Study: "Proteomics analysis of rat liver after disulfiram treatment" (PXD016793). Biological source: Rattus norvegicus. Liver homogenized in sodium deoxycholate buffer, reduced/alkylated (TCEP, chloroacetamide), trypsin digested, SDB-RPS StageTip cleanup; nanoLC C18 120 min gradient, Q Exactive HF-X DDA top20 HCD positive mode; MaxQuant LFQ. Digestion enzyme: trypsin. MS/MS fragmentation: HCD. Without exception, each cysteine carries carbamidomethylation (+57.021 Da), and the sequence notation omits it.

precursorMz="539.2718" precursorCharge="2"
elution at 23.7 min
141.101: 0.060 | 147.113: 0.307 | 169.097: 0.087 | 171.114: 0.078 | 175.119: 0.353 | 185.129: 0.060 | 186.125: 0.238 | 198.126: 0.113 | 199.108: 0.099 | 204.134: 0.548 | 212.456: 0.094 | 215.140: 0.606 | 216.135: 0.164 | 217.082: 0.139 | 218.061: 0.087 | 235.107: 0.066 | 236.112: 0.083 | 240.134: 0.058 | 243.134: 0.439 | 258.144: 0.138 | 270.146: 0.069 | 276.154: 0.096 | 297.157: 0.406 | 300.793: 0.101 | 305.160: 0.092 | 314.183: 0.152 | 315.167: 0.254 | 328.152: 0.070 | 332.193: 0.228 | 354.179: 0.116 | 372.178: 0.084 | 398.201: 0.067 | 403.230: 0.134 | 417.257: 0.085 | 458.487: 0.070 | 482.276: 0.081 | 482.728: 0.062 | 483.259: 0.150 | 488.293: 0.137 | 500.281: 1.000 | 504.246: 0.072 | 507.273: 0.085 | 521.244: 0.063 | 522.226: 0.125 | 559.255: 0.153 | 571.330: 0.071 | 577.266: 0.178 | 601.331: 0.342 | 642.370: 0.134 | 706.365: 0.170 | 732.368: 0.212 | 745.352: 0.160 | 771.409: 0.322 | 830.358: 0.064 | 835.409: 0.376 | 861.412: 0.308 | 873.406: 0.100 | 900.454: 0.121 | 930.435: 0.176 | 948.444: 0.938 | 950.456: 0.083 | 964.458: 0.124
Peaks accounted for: {"y1 +R": 175.119, "y3 +NK": 417.257, "y4 +A": 488.293, "y6 +AM[+15.9949]": 706.365, "y7 +E": 835.409, "y8 +E": 964.458, "y8++": 482.728, "b2 +LE": 243.134, "b3 +E": 372.178, "y5-CH4SO": 571.330, "y6-CH4SO": 642.370, "y7-CH4SO": 771.409, "y8-CH4SO": 900.454, "a2": 215.140, "prec-CH4SO++": 507.273, "ANK internal": 314.183}
Peptide matches:
* LEEAM[+15.9949]ANKR 95%
Elemental formula: C43H76N14O16S | Error: +0.6 ppm | Bonds covered: 6 of 8 | Organism: Rattus norvegicus | Order not shown by the fragments: A4-M5, N7-K8
Probably mixed in: KSEMTPAQGK (2+, m/z 538.77): y1 147.113, y2 204.134, b2 216.135, y3 332.193, y4 403.230, y5 500.281, b5 577.266, y6 601.331, y7 732.368, b7 745.352, y8 861.412, b9 930.435, y9 948.444